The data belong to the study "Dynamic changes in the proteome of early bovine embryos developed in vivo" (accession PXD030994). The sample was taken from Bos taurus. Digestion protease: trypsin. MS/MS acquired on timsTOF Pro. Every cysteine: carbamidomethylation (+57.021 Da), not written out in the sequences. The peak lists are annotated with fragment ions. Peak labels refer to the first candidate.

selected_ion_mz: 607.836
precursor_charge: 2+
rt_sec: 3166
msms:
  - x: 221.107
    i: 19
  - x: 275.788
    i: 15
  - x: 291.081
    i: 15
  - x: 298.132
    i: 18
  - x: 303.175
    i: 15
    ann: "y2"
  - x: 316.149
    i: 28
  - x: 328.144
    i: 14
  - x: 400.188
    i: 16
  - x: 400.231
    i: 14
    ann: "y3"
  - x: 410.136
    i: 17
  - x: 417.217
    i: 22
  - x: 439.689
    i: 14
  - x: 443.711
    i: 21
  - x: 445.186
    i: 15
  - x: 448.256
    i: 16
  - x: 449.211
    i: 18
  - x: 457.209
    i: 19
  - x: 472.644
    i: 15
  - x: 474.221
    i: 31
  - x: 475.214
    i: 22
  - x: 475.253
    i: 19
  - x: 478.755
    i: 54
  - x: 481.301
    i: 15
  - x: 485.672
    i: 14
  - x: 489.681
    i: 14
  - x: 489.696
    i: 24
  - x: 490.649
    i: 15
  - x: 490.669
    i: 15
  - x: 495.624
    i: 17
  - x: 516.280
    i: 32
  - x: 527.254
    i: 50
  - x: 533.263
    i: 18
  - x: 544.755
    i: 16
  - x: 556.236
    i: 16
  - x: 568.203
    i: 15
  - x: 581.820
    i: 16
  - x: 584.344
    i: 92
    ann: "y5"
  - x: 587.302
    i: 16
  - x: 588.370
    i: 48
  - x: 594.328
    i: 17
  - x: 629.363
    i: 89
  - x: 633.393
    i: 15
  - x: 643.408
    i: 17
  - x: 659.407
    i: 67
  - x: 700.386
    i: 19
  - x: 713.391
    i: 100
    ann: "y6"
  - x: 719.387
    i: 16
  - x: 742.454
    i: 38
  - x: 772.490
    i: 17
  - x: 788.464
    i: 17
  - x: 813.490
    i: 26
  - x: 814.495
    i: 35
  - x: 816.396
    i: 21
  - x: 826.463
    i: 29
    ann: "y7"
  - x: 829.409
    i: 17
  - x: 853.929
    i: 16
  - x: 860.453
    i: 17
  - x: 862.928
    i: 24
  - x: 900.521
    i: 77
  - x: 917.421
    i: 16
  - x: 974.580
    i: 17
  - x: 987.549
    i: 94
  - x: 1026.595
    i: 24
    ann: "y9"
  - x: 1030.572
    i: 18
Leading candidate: STSLLELAPQR, probability 99%
Mods: none
Matched intensity: 16%
Cleavages seen: 6 of 10
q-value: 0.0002
Protein: Cingulin (CGN, F1MYN2)
Neutral mass: 1213.657 Da
Order not shown by the fragments: S1-T2, S3-L4, L7-A8, Q10-R11
Probable second peptide in the scan: DLSSALIVNQR (2+), giving 316.149 is b3; 417.217 is y3; 587.302 is b6; 700.386 is b7; 742.454 is y6; 813.490 is y7; 900.521 is y8; 987.549 is y9